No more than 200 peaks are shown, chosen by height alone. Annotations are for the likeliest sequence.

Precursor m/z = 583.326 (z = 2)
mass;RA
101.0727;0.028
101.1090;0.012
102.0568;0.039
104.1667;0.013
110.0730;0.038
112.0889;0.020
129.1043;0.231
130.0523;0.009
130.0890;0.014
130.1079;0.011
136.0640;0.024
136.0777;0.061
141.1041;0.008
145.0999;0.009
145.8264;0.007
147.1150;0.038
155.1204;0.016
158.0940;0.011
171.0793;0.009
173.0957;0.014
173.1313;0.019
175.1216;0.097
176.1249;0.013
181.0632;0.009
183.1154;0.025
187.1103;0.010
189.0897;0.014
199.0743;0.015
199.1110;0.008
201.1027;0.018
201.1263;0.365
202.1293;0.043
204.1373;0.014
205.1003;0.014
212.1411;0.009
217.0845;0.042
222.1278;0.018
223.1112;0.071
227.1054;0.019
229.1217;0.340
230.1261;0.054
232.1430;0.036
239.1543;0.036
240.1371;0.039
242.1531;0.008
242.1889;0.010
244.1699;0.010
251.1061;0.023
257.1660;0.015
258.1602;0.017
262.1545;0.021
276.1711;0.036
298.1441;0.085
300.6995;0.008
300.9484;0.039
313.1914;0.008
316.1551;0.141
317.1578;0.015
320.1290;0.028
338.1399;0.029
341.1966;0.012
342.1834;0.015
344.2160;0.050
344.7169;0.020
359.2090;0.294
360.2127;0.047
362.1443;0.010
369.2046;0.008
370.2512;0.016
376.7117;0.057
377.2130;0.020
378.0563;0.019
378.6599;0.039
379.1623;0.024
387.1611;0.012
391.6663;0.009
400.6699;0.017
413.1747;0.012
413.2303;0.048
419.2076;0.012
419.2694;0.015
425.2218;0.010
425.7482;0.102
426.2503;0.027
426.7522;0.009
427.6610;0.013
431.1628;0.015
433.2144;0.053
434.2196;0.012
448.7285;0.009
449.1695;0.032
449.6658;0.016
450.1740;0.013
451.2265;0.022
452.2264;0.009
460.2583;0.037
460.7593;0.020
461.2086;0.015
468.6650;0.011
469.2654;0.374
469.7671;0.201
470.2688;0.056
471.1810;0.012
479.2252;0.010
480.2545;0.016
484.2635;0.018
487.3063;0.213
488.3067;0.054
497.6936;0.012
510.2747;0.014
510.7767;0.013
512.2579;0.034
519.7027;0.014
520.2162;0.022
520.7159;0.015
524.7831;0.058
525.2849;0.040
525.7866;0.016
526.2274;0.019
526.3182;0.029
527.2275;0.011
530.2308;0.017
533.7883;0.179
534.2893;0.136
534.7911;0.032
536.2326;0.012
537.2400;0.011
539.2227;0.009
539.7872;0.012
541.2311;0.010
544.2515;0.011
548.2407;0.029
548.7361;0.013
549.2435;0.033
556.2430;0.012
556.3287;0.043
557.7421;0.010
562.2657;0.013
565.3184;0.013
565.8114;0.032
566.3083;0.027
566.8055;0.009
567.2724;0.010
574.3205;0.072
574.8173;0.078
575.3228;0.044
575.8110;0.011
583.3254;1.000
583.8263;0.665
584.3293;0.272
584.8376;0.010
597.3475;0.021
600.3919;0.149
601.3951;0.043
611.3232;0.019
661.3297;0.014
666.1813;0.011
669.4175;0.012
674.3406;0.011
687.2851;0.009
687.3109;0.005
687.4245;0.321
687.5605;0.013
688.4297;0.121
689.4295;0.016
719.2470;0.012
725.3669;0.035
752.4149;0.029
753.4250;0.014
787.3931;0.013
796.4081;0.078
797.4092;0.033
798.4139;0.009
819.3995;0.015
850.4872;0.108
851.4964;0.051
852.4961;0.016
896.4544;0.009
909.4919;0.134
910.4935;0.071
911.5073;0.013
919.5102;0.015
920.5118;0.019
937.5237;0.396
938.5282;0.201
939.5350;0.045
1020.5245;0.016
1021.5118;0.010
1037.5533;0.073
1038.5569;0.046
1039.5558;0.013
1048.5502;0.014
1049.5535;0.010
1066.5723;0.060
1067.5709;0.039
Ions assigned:
175.12 → y1+ +R
262.15 → y2+ +S
359.21 → y3+ +P
487.31 → y4+ +K
600.39 → y5+ +I
300.70 → y5++
687.42 → y6+ +S
344.22 → y6++
850.49 → y7+ +Y
425.75 → y7++
937.52 → y8+ +S
469.27 → y8++
1066.57 → y9+ +E
533.79 → y9++
229.12 → b2+ +VE
316.16 → b3+ +S
479.23 → b4+ +Y
158.09 → y1-NH3+
341.20 → y3-H2O+
342.18 → y3-NH3+
669.42 → y6-H2O+
919.51 → y8-H2O+
460.26 → y8-H2O++
1048.55 → y9-H2O+
524.78 → y9-H2O++
298.14 → b3-H2O+
461.21 → b4-H2O+
548.24 → b5-H2O+
661.33 → b6-H2O+
201.13 → a2+
451.23 → a4+
574.32 → p-H2O++
583.33 → p++
189.09 → ES-CO internal
199.07 → ES-H2O internal
217.08 → ES internal
223.11 → SY-CO internal
242.19 → IK internal
251.11 → SY internal
313.19 → KPS internal
320.13 → SYS-H2O internal
338.14 → SYS internal
101.11 → imm(K)
102.06 → imm(E)
112.09 → imm(R-NH3)
136.08 → imm(Y)
176.12 → y1+ 13C
202.13 → a2+ 13C
230.13 → b2+ 13C
317.16 → b3+ 13C
344.72 → y6++ 13C
360.21 → y3+ 13C
426.25 → y7++ 13C
426.75 → y7++ 13C2
452.23 → a4+ 13C
460.76 → y8-H2O++ 13C
469.77 → y8++ 13C
470.27 → y8++ 13C2
488.31 → y4+ 13C
525.28 → y9-H2O++ 13C
525.79 → y9-H2O++ 13C2
534.29 → y9++ 13C
534.79 → y9++ 13C2
574.82 → p-H2O++ 13C
575.32 → p-H2O++ 13C2
583.83 → p++ 13C
584.33 → p++ 13C2
601.40 → y5+ 13C
688.43 → y6+ 13C
689.43 → y6+ 13C2
851.50 → y7+ 13C
852.50 → y7+ 13C2
938.53 → y8+ 13C
939.54 → y8+ 13C2
1049.55 → y9-H2O+ 13C
1067.57 → y9+ 13C
Hits:
1. VESYSIKPSR (prob. 0.90)
Modified residues: none; Matched intensity: 74%; Bond coverage: 9 of 9; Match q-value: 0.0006; Neutral mass: 1164.637 Da; Order not shown by the fragments: none

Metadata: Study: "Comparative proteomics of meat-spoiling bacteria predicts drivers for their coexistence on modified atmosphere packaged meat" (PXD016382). Five meat-spoiling bacteria (Brochothrix thermosphacta and four lactic acid bacteria of the genera Carnobacterium and Leuconostoc) were grown in a meat simulation medium under constant aeration with air, 100% N2, 30% CO2/70% O2 or 30% CO2/70% N2. The study asks how oxygen and carbon dioxide reshape each species' proteome, using label-free quantitative proteomics of exponential-phase cells from triplicate cultures. Sample details: material: bacterial cells; medium: meat simulation medium; time: exponential growth phase. The protease used was trypsin. MS/MS on Q Exactive HF-X, fragmentation by HCD.